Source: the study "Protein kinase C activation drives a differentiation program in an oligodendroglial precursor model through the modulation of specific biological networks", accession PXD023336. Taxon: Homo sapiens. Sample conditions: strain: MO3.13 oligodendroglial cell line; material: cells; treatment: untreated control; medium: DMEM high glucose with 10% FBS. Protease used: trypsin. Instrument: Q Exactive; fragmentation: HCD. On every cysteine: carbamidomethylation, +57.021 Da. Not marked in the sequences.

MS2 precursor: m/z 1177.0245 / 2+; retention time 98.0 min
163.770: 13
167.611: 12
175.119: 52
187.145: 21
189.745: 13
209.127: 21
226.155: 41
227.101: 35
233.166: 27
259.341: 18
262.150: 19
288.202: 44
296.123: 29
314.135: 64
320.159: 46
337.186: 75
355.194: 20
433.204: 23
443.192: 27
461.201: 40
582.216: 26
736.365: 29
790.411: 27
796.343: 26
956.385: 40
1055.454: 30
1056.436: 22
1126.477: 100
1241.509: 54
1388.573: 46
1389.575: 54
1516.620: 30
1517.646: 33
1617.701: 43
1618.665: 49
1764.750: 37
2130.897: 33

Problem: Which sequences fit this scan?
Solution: KPESFFTQFDAVCLTCCSR
Confidence: 99%

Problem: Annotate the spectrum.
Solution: 175.119: y1, 262.150: y2, 582.216: y4, 796.343: y6, 956.385: y7, 1055.454: y8, 1126.477: y9, 1241.509: y10, 1388.573: y11, 1516.620: y12, 1617.701: y13, 1764.750: y14, 226.155: b2, 355.194: b3, 736.365: b6, 209.127: b2-NH3, 337.186: b3-H2O, 227.101: internal-PE, 296.123: internal-PES-H2O, 314.135: internal-PES, 461.201: internal-PESF, 1389.575: y11 13C

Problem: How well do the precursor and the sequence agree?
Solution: m/z (calc) = 1177.0241; error = +0.3 ppm.

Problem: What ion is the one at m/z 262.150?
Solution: Ion: y2. m/z: 262.150. Corresponds to the last 2 residues (SR), charge 1+.

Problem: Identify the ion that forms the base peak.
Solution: Peak m/z 1126.477 -> y9: the last 9 residues (AVCLTCCSR), charge 1+.